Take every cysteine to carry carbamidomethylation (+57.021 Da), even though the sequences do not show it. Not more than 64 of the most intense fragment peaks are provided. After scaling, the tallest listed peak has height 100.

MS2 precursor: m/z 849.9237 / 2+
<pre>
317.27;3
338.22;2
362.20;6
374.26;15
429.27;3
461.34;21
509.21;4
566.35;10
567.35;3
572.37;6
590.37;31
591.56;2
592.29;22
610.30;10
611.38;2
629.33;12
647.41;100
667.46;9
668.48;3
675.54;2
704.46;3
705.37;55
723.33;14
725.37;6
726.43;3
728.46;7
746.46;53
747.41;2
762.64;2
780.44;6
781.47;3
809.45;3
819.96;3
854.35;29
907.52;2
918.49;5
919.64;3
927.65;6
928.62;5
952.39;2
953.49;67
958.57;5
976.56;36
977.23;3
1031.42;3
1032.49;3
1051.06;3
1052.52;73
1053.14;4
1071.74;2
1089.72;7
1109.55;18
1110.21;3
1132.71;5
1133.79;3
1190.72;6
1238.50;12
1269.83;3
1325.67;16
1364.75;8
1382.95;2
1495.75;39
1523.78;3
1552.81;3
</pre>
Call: [Formyl]-GFEFTLMVVGESGLGK, probability 0.90
PTMs: formylation on the N-terminus | Calculated mass: 1697.8335 Da | Error: -0.4 ppm | Bonds covered: 13 of 15 | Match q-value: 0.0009 | Precursor neutral mass: 1697.833 Da
What each peak is: y7 647.41, b9 1052.52, b8 953.49, b6-H2O 705.37, y8 746.46, b14 1495.75, y10 976.56, y6 590.37, b7 854.35, b5-H2O 592.29, y5 461.34, b10 1109.55, b12 1325.67, y4 374.26, b6 723.33, y7-H2O 629.33, b11 1238.50, b5 610.30, b13-H2O 1364.75, y8-H2O 728.46, y11 1089.72, y12 1190.72, y6-H2O 572.37, b3 362.20, y10-H2O 958.57, b4 509.21, y3 317.27, b15 1552.81, b5+i 611.38, y11-H2O 1071.74, y8+i 747.41, y6+i 591.56

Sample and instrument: Sampled organism(s): Rattus norvegicus. Experimental condition: material: brain membranes; extract: affinity purified protein complexes, in-gel tryptic digest. Enzymatic digestion was performed using trypsin. Instrument of acquisition: LTQ Orbitrap Elite. Fragment masses are of low resolution, good to about 0.5 m/z.